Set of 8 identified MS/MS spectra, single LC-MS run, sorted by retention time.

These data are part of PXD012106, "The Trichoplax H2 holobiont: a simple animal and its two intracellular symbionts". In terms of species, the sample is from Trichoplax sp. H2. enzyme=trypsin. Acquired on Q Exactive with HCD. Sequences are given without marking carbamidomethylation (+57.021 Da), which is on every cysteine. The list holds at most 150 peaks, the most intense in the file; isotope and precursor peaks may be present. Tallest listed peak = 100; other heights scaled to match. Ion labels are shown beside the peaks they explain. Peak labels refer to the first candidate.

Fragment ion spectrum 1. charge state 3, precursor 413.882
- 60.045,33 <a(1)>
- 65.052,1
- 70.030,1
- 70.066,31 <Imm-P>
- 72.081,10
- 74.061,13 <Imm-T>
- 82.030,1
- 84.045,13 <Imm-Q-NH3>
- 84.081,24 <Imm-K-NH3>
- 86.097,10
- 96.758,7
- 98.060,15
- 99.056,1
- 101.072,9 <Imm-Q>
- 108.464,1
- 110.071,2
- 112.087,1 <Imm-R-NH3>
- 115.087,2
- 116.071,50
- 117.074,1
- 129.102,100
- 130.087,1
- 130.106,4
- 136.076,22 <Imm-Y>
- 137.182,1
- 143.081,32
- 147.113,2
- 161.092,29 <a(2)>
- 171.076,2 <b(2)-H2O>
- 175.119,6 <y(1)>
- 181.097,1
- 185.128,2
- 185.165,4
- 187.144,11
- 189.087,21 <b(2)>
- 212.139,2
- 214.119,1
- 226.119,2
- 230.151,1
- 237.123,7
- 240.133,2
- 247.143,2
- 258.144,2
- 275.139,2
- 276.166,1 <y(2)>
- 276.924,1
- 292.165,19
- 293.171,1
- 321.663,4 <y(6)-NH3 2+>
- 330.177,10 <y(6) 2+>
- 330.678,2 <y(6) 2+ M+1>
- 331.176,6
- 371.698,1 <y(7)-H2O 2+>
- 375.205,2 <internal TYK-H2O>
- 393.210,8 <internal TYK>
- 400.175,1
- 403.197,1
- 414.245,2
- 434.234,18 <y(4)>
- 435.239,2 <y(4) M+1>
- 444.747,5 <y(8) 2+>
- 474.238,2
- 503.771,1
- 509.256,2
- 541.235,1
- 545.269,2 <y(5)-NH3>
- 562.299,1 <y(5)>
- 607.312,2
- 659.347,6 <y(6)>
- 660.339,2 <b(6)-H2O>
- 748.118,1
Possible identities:
  STYKTPQGTTR	0.99

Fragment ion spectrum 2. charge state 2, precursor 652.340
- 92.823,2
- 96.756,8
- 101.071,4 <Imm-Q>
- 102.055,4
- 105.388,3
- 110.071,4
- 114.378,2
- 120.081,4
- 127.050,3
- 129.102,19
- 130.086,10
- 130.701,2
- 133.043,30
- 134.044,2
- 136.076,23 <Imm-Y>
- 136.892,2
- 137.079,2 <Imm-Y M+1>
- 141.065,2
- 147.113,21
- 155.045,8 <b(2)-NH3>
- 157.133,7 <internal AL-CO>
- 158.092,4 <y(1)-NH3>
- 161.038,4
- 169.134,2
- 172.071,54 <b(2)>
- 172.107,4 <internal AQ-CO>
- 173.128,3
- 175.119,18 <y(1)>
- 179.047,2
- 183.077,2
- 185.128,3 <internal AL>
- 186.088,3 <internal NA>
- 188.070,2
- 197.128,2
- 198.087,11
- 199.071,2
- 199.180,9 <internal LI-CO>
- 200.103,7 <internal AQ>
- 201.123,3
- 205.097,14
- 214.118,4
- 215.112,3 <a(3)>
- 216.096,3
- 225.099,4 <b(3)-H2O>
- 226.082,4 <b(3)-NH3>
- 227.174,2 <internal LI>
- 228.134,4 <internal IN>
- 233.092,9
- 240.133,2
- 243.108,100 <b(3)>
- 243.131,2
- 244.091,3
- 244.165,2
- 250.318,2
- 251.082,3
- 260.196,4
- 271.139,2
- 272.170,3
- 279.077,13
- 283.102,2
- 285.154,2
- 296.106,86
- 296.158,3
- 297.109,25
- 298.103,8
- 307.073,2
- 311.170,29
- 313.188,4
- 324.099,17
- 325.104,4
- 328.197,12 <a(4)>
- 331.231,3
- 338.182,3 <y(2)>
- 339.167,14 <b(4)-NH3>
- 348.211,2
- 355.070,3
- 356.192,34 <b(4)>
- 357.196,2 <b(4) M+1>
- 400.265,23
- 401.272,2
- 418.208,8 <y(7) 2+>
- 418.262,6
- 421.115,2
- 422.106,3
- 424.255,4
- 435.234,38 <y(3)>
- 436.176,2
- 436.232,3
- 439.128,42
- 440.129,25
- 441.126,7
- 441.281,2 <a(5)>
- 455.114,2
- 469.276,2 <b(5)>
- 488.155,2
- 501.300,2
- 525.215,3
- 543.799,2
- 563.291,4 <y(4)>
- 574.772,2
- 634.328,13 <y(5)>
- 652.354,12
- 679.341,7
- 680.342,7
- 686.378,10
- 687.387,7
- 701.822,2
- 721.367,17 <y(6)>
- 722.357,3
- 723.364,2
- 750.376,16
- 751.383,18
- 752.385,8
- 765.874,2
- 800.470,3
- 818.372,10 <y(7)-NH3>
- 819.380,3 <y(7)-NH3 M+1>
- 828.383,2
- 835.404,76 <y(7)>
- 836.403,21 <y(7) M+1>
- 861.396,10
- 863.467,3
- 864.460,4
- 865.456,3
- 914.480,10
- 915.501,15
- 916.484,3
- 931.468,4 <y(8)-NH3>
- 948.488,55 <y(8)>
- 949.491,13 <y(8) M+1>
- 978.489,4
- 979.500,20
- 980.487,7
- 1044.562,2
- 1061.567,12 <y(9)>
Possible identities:
  GNALINSAQPYR	0.99
Another precursor seems to contribute: CYDIANM[Oxidation]SAIK/2 at m/z 651.30, with 147.113 = y(1), 260.196 = y(2), 324.099 = b(2), 331.231 = y(3), 418.262 = y(4), 439.128 = b(3), 679.341 = y(6), 750.376 = y(7), 863.467 = y(8), 978.489 = y(9)

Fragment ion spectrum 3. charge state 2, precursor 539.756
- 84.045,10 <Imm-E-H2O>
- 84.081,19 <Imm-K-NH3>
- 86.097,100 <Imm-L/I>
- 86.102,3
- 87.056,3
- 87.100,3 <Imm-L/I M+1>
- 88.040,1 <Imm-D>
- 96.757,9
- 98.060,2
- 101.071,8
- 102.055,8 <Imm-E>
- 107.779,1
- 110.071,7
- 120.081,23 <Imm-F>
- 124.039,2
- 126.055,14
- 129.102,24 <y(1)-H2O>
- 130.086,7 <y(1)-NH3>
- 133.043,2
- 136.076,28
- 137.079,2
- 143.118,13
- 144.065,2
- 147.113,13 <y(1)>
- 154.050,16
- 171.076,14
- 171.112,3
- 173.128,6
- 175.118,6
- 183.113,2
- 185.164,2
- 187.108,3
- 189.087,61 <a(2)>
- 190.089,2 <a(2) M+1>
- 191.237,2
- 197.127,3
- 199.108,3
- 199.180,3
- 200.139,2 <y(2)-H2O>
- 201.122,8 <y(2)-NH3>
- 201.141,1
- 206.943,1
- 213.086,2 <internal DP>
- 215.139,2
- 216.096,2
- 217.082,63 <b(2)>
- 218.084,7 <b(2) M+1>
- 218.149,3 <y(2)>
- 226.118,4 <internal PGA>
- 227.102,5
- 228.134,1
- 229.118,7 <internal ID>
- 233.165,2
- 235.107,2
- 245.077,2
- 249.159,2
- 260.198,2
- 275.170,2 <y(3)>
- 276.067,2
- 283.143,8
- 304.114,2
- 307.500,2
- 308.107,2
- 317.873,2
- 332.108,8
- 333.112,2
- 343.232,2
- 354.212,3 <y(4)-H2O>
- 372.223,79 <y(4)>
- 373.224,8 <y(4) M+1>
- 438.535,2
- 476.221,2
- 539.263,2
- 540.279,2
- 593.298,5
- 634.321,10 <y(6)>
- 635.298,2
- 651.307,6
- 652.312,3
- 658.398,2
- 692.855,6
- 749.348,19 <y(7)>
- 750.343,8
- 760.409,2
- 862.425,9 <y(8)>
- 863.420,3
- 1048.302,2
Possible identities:
  SEIDFDPGAK	0.99

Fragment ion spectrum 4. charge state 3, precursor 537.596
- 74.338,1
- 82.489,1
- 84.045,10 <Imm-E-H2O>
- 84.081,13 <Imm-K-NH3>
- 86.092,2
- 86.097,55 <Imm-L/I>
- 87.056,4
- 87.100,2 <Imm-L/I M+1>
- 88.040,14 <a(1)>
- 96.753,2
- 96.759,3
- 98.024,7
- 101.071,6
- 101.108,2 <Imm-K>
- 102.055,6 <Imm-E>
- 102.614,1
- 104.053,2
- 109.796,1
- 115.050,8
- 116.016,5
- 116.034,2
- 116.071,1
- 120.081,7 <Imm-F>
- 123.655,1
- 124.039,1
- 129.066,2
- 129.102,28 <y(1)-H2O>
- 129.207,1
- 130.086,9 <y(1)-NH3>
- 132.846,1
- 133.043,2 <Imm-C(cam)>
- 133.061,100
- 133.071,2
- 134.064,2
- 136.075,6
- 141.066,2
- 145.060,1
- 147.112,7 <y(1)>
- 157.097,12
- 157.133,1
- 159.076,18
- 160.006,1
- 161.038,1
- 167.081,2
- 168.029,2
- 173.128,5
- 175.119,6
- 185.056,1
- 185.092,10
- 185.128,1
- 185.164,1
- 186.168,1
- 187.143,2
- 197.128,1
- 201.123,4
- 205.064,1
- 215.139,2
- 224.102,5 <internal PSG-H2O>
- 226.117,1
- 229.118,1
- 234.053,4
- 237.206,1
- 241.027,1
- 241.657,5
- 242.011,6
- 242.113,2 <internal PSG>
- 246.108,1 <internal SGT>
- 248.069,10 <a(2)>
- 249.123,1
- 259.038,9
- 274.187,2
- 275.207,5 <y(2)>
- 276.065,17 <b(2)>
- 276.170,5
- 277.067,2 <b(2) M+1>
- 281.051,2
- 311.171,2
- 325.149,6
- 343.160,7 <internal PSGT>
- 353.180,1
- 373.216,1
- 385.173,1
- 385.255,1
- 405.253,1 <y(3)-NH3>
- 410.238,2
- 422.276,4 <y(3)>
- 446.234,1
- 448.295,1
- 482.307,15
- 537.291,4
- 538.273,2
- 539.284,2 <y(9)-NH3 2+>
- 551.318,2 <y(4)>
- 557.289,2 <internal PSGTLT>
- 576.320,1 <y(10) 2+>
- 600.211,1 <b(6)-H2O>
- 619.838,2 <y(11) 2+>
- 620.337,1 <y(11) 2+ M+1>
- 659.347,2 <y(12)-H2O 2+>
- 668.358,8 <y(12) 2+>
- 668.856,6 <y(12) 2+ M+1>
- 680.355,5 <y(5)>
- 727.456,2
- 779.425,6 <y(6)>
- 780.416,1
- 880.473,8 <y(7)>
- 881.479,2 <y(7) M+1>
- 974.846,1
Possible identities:
  DCPSGTLTVEEFKK	0.99

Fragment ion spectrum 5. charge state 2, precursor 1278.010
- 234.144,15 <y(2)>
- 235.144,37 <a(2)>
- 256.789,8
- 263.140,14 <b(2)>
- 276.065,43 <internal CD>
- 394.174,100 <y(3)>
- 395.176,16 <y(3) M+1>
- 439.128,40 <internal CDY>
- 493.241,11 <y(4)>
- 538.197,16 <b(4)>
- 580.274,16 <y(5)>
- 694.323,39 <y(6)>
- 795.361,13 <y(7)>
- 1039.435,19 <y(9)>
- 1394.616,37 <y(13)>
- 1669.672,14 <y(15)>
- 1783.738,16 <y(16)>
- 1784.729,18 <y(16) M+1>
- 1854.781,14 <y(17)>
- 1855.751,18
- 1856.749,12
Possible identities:
  YVCDYANDCGGLQDETNSVCSK	0.99

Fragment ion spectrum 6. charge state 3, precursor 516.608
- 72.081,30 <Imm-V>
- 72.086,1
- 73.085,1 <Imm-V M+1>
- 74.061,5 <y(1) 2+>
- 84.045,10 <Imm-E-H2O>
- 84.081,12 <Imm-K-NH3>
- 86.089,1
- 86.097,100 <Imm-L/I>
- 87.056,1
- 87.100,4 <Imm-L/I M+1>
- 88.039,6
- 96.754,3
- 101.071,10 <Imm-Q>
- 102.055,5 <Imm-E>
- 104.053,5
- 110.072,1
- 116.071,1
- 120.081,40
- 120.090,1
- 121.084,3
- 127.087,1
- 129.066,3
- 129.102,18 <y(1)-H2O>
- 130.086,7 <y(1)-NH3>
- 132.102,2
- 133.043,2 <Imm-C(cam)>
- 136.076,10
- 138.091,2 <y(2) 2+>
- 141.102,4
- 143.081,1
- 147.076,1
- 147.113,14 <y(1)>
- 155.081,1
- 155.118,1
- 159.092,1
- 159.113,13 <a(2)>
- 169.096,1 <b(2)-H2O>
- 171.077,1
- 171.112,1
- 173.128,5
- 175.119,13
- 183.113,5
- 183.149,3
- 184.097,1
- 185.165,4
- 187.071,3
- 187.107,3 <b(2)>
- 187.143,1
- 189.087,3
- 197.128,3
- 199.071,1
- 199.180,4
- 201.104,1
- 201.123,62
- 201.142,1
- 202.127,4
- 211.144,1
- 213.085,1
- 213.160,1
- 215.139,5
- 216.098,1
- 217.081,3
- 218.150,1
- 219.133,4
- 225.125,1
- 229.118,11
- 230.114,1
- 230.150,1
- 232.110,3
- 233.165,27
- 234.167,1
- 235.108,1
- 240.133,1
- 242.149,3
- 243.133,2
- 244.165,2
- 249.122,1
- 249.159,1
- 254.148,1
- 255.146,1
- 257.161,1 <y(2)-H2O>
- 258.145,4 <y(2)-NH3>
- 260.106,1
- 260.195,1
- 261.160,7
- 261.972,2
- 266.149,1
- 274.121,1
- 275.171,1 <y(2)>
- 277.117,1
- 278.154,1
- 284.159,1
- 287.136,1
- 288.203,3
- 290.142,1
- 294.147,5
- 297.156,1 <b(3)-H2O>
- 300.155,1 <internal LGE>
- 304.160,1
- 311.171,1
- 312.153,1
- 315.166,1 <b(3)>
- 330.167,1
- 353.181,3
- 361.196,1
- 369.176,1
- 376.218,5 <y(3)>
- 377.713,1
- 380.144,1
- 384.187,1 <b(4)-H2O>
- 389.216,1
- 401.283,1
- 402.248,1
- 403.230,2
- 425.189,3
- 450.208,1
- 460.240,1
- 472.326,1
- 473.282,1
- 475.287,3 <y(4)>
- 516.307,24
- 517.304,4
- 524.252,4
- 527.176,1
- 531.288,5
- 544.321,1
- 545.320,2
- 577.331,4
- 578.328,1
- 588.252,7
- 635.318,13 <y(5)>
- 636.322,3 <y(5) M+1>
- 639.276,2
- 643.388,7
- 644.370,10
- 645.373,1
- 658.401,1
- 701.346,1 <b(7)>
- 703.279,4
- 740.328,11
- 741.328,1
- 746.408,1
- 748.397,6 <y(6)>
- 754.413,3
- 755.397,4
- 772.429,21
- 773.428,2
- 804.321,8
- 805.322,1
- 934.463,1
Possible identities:
  SVQSLGEVICVTQK	0.99
Another precursor seems to contribute: DLTDYMM[Oxidation]K/2 at m/z 516.72, with 229.118 = b(2), 294.147 = y(2), 330.167 = b(3), 425.189 = y(3), 588.252 = y(4), 703.279 = y(5), 804.321 = y(6)

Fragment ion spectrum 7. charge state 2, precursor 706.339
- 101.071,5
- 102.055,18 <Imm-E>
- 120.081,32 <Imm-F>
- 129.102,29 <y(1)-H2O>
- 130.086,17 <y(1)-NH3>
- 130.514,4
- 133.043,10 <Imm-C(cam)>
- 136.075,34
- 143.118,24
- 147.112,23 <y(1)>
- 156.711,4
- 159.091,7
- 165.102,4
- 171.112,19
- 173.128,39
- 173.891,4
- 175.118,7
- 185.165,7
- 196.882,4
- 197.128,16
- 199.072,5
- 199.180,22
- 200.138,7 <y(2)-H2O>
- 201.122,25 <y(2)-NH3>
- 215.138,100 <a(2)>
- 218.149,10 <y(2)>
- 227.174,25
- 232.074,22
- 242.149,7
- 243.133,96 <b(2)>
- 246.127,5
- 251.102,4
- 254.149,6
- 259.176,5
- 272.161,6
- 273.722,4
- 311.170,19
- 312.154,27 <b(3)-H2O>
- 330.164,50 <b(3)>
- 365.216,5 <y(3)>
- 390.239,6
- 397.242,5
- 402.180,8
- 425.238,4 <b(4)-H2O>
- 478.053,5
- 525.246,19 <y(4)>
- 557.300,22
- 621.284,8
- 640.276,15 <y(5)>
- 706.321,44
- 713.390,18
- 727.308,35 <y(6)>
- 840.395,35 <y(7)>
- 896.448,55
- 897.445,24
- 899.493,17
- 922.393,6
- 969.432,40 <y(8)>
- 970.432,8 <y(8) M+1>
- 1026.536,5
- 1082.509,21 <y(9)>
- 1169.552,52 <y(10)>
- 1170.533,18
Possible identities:
  IESLELSDCFAK	0.90

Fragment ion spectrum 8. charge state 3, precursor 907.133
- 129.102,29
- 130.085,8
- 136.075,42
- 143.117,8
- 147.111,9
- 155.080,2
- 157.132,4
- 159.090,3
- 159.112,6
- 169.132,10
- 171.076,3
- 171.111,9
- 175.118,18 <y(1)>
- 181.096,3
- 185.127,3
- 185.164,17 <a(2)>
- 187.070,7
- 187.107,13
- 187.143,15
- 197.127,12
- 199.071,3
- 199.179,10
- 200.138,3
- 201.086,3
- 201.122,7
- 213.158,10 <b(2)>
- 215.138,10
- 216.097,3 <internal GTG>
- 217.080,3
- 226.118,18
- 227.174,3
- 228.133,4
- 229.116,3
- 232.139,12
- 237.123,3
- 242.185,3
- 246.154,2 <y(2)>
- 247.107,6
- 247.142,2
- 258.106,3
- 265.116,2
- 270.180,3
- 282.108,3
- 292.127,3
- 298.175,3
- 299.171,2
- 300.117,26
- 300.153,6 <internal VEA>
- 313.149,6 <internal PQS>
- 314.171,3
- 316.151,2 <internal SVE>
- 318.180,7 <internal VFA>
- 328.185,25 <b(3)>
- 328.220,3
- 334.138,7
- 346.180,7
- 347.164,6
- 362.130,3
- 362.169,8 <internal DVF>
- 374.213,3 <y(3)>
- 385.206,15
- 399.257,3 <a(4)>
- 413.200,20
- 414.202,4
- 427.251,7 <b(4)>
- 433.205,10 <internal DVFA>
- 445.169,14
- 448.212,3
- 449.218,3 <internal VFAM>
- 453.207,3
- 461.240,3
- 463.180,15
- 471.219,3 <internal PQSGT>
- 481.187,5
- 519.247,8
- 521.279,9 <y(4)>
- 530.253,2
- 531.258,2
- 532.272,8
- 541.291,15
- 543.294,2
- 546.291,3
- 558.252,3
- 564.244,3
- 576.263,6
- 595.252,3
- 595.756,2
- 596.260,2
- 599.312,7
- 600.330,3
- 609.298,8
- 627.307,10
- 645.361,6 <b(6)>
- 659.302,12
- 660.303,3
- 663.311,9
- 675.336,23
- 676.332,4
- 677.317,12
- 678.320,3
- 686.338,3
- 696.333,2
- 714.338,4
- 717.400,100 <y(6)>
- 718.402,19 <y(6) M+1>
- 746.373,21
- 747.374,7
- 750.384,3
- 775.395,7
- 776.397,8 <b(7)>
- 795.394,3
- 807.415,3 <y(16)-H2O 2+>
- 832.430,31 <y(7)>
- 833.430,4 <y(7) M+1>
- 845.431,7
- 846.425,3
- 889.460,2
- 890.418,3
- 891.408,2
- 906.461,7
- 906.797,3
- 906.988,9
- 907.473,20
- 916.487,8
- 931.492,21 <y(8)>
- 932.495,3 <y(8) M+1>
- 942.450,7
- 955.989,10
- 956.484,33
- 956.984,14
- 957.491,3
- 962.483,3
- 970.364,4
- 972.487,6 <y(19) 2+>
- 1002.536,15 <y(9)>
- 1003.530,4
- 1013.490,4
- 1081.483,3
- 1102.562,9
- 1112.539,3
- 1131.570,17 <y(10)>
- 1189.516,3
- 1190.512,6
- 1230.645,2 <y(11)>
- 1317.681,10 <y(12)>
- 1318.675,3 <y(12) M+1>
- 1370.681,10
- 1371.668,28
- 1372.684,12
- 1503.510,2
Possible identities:
  VIDVFAMPQSGTGVSVEAVDPVFQAR	0.99